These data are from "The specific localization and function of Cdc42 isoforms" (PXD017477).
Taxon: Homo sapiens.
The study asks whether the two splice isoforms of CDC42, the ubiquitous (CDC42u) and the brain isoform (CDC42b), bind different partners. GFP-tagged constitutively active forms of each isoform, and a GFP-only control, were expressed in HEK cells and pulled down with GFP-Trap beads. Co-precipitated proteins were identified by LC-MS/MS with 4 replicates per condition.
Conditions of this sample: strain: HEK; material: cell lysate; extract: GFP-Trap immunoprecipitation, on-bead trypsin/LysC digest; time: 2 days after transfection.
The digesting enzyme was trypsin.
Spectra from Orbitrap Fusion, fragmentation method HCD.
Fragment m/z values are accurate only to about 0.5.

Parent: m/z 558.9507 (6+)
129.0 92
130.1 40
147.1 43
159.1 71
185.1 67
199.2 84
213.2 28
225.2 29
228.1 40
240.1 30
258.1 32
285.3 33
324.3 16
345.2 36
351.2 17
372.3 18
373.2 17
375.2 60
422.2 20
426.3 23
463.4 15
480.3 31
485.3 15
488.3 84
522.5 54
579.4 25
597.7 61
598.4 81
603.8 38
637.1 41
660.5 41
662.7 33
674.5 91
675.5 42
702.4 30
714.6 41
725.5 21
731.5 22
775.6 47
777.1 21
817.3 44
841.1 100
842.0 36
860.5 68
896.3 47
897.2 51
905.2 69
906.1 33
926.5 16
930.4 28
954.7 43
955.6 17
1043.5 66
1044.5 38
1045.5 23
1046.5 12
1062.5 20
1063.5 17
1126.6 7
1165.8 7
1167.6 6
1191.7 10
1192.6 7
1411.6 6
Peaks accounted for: 147.1 y1 +K, 351.2 y3 +FG, 463.4 y8(2+), 1062.5 y9 +H, 1191.7 y10 +E, 660.5 y11(2+) +K, 775.6 y13(2+) +TE, 841.1 y14(2+) +M, 905.2 y15(2+) +Q, 603.8 y15(3+), 954.7 y16(2+) +V, 637.1 y16(3+), 674.5 y17(3+) +L, 598.4 b5, 1043.5 b9, 522.5 b9(2+), 129.0 y1-H2O, 480.3 y4-H2O, 199.2 a2, 1044.5 b9 isotope, 1192.6 y10 isotope
Peptide: IISHFSQDDLTALVQMTEKEHGDRVFFGK
Probability: 99%
Could also be: n/a
Mods: none
Theoretical neutral mass: 3347.6609 Da
Mass error: -0.1 ppm
Explained intensity: 43%
Cleavages seen: 13 of 28
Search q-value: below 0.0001
Taxon: Homo sapiens
Order not fixed by the main ion series: I1-F5, S6-D9, L10-A12, T17-E18, G22-F26, F27-G28